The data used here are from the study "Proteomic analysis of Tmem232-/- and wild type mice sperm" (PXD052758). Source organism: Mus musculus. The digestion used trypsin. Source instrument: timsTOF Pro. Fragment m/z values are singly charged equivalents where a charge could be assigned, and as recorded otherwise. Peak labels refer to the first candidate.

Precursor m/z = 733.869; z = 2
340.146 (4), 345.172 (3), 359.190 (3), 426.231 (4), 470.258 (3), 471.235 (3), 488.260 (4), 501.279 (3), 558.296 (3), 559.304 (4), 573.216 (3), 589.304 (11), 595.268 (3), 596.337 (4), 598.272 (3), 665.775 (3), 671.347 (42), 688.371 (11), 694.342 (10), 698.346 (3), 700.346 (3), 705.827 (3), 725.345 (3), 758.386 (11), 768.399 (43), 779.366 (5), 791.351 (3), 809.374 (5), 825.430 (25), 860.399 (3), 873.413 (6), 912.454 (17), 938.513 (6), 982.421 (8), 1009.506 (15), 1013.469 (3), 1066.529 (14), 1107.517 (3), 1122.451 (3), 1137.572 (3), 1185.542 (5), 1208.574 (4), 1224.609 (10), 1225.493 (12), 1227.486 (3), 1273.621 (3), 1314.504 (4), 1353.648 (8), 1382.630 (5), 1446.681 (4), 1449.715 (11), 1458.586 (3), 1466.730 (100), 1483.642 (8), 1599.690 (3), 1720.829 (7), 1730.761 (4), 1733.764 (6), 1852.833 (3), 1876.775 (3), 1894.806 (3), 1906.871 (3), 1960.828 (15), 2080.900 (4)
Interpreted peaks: 488.260 y5 | 589.304 y6 +T | 688.371 y7 +V | 825.430 y8 +H | 938.513 y9 +L | 1224.609 y12 +DGN | 1353.648 y13 +E | 779.366 b7 | 471.235 y5-NH3 | 671.347 y7-NH3 | 340.146 b3-H2O | 1466.730 prec
Top candidate: LEDGNLHVTQGAGR
How sure: high, 99%
Mods: none
Calculated monoisotopic mass: 1465.7274 Da
Intensity explained: 43%
Source protein: Dihydropyrimidinase-related protein 3 (Dpysl3, Q62188)
Precursor neutral mass: 1465.723 Da
Peptide ends: one end was not made by the enzyme
Stretches of unproven order: D3-N5, Q10-R14